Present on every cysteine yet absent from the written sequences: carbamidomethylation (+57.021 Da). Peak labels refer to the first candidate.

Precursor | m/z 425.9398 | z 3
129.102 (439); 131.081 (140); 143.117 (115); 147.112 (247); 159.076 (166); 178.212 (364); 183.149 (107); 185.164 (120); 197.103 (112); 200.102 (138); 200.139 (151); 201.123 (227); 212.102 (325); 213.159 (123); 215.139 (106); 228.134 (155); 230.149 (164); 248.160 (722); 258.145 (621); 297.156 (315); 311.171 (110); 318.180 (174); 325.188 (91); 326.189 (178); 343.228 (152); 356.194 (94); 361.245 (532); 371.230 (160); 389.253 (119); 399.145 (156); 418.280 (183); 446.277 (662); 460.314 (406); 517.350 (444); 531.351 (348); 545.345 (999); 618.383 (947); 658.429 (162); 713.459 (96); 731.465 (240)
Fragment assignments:
ion	m/z
y1 +K	147.112
y2 +T	248.160
y3 +I	361.245
y4 +V	460.314
y5 +A	531.351
y6 +S	618.383
y7 +L	731.465
b4	446.277
b5 +V	545.345
b6 +L	658.429
y1-H2O	129.102
y2-H2O	230.149
y7-H2O	713.459
a4	418.280
a5	517.350
internal SA-CO	131.081
internal SA	159.076
internal IV-CO	185.164
internal LS	201.123
internal IV	213.159
internal IT	215.139
internal SAV	258.145
internal FGI	318.180
internal VLSA	371.230
Assignment: KFGIVLSAVITK (0.99)
Modifications: none; Share of listed intensity explained: 76%; Bonds covered: 8 of 11; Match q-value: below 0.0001; Organism: Homo sapiens; Precursor neutral mass: 1274.798 Da

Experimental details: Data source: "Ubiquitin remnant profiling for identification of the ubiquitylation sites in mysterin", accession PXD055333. The sample was sourced from Homo sapiens. Conditions of this sample: strain: HEK293T; material: cells; genotype: mysterin RZ finger mutant (H4509A) overexpression; extract: K-ε-GG ubiquitin remnant peptide enrichment. Cleaved with trypsin. These are HCD spectra acquired on Orbitrap Fusion Lumos.